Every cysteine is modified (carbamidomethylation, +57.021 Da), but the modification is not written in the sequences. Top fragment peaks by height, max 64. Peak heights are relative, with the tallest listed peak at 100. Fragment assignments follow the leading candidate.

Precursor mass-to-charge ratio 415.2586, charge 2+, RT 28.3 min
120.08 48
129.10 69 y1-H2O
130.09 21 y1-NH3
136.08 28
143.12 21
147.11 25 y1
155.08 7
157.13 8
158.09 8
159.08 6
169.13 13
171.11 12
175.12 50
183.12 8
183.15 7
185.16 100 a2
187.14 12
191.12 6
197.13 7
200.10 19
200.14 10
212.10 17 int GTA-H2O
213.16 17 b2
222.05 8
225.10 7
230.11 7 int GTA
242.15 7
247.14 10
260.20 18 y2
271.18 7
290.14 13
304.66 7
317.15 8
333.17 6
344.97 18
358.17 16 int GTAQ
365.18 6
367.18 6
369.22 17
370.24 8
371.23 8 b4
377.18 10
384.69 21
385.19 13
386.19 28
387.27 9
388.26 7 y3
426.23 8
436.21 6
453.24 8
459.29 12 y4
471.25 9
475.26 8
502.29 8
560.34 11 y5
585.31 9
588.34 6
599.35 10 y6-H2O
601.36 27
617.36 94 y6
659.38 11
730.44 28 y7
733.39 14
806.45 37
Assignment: VLGTAQLK
Assignment confidence: 0.99
Formula: C37H68N10O11
Calculated monoisotopic mass: 828.5069 Da
Intensity explained: 42%
Bond coverage: 7 of 7
Precursor neutral mass: 828.503 Da

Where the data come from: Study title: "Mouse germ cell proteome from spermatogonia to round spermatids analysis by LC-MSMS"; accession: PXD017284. Sample: Mus musculus. Sample conditions: material: male germ cells; fraction: fraction 4. Peptides were generated by digestion with trypsin. Run on Q Exactive HF, fragmented with HCD.